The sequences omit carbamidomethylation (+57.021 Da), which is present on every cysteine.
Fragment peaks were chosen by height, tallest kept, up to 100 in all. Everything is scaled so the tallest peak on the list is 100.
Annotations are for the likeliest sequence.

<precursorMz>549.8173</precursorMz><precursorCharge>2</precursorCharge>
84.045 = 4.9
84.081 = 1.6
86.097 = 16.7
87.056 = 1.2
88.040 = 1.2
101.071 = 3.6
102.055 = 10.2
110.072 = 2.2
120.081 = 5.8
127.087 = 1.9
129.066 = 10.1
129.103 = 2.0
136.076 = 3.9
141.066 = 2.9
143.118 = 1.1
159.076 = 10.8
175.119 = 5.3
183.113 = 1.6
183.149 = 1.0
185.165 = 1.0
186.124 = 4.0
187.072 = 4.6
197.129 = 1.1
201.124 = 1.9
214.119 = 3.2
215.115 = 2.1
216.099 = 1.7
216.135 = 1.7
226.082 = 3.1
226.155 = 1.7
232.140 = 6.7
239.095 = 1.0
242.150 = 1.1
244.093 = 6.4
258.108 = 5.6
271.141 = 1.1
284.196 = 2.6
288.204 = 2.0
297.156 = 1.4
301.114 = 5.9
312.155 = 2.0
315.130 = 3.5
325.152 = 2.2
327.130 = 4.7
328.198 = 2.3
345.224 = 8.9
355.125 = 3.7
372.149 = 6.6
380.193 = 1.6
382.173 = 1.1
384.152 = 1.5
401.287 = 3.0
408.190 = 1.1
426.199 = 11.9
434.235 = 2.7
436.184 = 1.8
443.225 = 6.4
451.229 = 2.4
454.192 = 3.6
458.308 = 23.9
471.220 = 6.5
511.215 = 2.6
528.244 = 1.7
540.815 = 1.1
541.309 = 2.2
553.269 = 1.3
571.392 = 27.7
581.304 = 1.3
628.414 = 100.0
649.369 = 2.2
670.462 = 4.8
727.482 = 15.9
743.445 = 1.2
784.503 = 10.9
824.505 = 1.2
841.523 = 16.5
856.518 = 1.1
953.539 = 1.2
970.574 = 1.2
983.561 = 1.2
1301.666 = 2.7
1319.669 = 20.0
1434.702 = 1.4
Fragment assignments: no ion series assigned
Top candidate: none found

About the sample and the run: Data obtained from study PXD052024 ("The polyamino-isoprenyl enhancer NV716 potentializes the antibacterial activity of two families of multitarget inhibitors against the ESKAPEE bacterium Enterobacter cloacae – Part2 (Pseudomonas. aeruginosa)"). Material from Pseudomonas aeruginosa BWHPSA046 was analysed. Sample conditions: strain: PAO1; material: total cell lysate; extract: streptavidin enrichment of desthiobiotin-clicked proteins. Cleavage enzyme: trypsin. Instrument = Q Exactive Plus. Fragment m/z values are singly charged equivalents where a charge could be assigned, and as recorded otherwise.